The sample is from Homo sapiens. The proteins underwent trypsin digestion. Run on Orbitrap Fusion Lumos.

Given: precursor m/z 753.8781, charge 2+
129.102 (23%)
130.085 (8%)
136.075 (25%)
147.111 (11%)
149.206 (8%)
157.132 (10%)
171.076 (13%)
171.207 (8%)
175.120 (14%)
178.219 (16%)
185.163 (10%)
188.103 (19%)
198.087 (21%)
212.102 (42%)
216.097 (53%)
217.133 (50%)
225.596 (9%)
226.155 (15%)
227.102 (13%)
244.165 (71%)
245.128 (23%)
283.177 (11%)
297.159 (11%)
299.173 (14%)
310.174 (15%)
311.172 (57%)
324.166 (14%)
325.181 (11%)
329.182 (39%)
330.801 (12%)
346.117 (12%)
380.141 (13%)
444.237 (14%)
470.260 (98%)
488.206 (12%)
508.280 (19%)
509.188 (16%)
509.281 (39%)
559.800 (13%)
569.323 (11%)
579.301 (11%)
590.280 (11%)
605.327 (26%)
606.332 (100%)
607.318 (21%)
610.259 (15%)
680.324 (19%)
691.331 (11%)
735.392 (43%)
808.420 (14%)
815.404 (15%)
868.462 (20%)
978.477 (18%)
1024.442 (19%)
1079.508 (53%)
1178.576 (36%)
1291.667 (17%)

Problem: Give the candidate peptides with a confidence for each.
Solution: NTLVTYDMVPEPK (99%)

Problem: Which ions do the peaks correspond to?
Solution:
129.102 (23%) y1-H2O
130.085 (8%) y1-NH3
136.075 (25%) immonium Y
147.111 (11%) y1
149.206 (8%) unassigned
157.132 (10%) unassigned
171.076 (13%) unassigned
171.207 (8%) unassigned
175.120 (14%) unassigned
178.219 (16%) unassigned
185.163 (10%) unassigned
188.103 (19%) a2
198.087 (21%) b2-H2O
212.102 (42%) unassigned
216.097 (53%) b2
217.133 (50%) unassigned
225.596 (9%) unassigned
226.155 (15%) y2-H2O
227.102 (13%) internal-PE
244.165 (71%) y2
245.128 (23%) unassigned
283.177 (11%) unassigned
297.159 (11%) unassigned
299.173 (14%) unassigned
310.174 (15%) unassigned
311.172 (57%) b3-H2O
324.166 (14%) unassigned
325.181 (11%) unassigned
329.182 (39%) b3
330.801 (12%) unassigned
346.117 (12%) unassigned
380.141 (13%) unassigned
444.237 (14%) unassigned
470.260 (98%) y4
488.206 (12%) unassigned
508.280 (19%) unassigned
509.188 (16%) unassigned
509.281 (39%) unassigned
559.800 (13%) unassigned
569.323 (11%) y5
579.301 (11%) unassigned
590.280 (11%) unassigned
605.327 (26%) unassigned
606.332 (100%) unassigned
607.318 (21%) unassigned
610.259 (15%) unassigned
680.324 (19%) unassigned
691.331 (11%) unassigned
735.392 (43%) unassigned
808.420 (14%) unassigned
815.404 (15%) y7
868.462 (20%) unassigned
978.477 (18%) y8
1024.442 (19%) unassigned
1079.508 (53%) y9
1178.576 (36%) y10
1291.667 (17%) y11

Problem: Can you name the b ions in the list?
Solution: b2 and b3.

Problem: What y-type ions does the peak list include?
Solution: y1, y2, y4, y5, y7, y8, y9, y10 and y11.

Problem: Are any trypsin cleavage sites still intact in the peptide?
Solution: No, none.